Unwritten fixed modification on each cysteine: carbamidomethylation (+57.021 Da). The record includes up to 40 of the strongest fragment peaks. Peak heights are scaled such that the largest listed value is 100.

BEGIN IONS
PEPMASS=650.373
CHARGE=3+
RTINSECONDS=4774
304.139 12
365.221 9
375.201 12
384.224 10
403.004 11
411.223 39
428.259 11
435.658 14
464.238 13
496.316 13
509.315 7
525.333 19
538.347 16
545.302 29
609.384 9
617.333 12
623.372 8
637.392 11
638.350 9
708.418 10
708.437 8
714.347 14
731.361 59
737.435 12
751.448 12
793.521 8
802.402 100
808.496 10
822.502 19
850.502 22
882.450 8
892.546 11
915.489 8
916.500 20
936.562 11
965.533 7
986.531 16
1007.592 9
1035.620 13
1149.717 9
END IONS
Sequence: VGAVPLAELLALADAGLAER, probability 0.90
Mods: none | Protein's organism: Chlamydomonas reinhardtii | Precursor neutral mass: 1948.097 Da | Residues whose order the peaks leave open: V1-L9, D14-A15, G16-L17, A18-R20
Matched peaks: {"y8": 802.40, "y7": 731.36, "internal PLAE": 411.22, "y5": 545.30, "b9": 850.50, "y19-H2O++": 916.50, "a9": 822.50, "y10": 986.53, "y7-NH3": 714.35, "y3": 375.20, "internal PLAELL": 637.39, "y9": 915.49}

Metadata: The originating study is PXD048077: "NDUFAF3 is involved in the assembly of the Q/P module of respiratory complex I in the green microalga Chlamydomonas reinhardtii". The sample was obtained from Chlamydomonas reinhardtii. The study asks how mitochondrial complex I, including the ferredoxin bridge and carbonic anhydrase domain, is assembled in Chlamydomonas reinhardtii, focusing on the assembly factor NDUFAF3. Mitochondria from a strain with C-terminally 3xFLAG-tagged NDUFAF3 were used for anti-FLAG immunoprecipitations, compared with wild-type mitochondria. Protein G immunoprecipitations with or without TYKY antibodies were also run, and interacting proteins were identified by mass spectrometry. Sample details: material: purified mitochondria; extract: immunoprecipitation eluate. The digestion used trypsin. Spectra from Q Exactive.